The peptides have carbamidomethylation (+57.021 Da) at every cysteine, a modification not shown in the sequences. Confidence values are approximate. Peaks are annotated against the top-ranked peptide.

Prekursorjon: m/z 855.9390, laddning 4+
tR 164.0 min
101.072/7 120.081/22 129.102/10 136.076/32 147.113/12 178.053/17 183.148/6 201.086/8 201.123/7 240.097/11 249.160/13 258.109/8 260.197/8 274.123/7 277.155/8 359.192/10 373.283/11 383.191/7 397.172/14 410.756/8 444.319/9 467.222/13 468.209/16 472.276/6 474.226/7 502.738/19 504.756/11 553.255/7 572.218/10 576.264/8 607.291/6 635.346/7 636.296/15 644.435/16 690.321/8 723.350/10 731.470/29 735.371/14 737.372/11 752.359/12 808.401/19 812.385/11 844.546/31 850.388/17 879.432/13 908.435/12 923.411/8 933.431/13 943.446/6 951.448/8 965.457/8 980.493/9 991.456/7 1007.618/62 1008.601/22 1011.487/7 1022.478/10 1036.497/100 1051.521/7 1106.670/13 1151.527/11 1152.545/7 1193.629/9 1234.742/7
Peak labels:
- 101.072: imm. Q
- 129.102: y1-H2O
- 136.076: imm. Y
- 147.113: y1
- 201.086: int. AE
- 201.123: int. IS
- 240.097: int. EQ-H2O
- 249.160: int. YI-CO
- 258.109: int. EQ
- 260.197: y2
- 277.155: int. YI
- 359.192: int. SSLA
- 373.283: y3
- 383.191: int. PAVD
- 397.172: int. PPSD
- 444.319: y4
- 468.209: int. PPSDA
- 474.226: b11-H2O²⁺
- 553.255: b6
- 607.291: b14-NH3²⁺
- 644.435: y6
- 723.350: b8
- 731.470: y7
- 752.359: b17²⁺
- 844.546: y8
- 908.435: b10
- 943.446: b21²⁺
- 965.457: b11
- 1007.618: y9
- 1036.497: b12
- 1106.670: y10
- 1234.742: y11
Best hit: LGGGMHGLGQGAPPSDAPAVDTAEQVYISSLALLK [confident, 99%]
Mods: none
Theoretical neutral mass: 3419.7395 Da
Precursor error: -3.7 ppm
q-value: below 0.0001
Measured neutral mass: 3419.727 Da

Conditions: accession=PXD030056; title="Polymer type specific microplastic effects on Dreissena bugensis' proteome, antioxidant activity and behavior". Sample organism: Dreissena rostriformis bugensis. Proteolytic enzyme: trypsin. Mass spectrometer: Q Exactive HF-X.